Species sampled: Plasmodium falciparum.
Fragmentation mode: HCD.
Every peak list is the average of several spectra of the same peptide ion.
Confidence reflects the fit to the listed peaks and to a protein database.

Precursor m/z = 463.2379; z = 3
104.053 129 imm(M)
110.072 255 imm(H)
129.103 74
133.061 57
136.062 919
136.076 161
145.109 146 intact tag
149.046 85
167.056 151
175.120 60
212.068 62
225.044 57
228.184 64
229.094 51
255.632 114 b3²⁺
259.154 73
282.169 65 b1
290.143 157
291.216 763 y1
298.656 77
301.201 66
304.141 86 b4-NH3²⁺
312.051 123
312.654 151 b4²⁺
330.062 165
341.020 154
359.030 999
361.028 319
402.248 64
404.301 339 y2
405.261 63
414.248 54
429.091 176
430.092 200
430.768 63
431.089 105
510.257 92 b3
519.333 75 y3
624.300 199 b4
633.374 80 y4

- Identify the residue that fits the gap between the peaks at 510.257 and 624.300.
  Observed 114.043, residue mass 114.043, matched to asparagine (N).

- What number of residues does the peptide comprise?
  A total of 9 residues.

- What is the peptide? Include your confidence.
  #1 (itraq4)-HNNNMNDIK(itraq4) 0.99